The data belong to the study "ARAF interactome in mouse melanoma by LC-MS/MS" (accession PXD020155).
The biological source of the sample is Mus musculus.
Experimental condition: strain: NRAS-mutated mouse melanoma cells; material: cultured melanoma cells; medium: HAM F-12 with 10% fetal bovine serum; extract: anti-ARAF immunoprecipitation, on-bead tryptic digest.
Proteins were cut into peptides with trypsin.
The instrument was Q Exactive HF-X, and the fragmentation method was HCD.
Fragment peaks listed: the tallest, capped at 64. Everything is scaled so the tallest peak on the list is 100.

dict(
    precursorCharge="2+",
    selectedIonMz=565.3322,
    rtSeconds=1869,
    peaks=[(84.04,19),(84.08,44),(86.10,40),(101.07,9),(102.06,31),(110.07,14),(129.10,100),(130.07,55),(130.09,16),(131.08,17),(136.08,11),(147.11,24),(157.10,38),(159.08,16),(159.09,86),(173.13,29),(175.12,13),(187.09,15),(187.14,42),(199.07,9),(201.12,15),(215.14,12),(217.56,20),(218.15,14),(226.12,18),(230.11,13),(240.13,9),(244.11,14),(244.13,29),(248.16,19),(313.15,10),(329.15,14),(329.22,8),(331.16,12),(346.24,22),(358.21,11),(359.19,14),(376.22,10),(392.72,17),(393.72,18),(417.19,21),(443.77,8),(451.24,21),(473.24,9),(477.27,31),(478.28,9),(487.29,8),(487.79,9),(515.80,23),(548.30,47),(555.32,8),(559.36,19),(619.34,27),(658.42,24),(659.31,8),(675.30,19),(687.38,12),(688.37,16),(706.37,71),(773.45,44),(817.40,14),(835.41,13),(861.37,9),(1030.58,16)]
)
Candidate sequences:
* VGSLDVNVKAK (99%)
Modified residues: none; Theoretical neutral mass: 1128.6503 Da; Mass error: -0.4 ppm; Matched intensity: 37%; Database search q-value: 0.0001; Organism: Mus musculus; Measured neutral mass: 1128.650 Da; Stretches of unproven order: N7-V8
Fragment assignments: 147.11 -> y1; 218.15 -> y2; 346.24 -> y3; 559.36 -> y5; 658.42 -> y6; 773.45 -> y7; 443.77 -> y8(2+); 487.29 -> y9(2+); 515.80 -> y10(2+); 157.10 -> b2; 244.13 -> b3; 130.09 -> y1-NH3; 201.12 -> y2-NH3; 329.22 -> y3-NH3; 478.28 -> y9-H2O(2+); 226.12 -> b3-H2O; 129.10 -> a2; 329.15 -> DVN internal; 84.08 -> immonium K-NH3; 86.10 -> immonium L/I; 487.79 -> y9(2+) M+1